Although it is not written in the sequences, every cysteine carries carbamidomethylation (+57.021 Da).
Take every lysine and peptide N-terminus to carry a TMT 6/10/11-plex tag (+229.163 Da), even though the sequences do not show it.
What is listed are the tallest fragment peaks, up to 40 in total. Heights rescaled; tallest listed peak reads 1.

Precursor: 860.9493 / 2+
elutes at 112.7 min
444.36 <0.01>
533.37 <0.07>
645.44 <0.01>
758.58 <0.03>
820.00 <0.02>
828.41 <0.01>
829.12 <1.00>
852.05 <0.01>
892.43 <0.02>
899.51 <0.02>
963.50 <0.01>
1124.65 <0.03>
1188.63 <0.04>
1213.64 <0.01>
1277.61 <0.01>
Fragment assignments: {"y4": 533.37, "y8": 963.50, "b2 +TL": 444.36, "b5 +GGS": 645.44, "b6 +I": 758.58, "b10": 1188.63}
Ranked matches:
1. TLGGSIAPM(+15.99)DVCVR - probable, 90%
Mods: oxidation on M9 | Theoretical neutral mass: 1719.8851 Da | Precursor mass error: -0.6 ppm | Cleavages seen: 4 of 13 | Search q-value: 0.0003 | Measured neutral mass: 1719.884 Da | Order not fixed by the main ion series: T1-L2, G3-S5, A7-D10, V11-R14

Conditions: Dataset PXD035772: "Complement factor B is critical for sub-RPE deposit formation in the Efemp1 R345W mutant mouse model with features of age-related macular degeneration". organism=Mus musculus. Proteins were cut into peptides with trypsin. Mass spectrometer Orbitrap Fusion Lumos, fragmentation CID. Expect fragment mass errors of up to 0.5 m/z.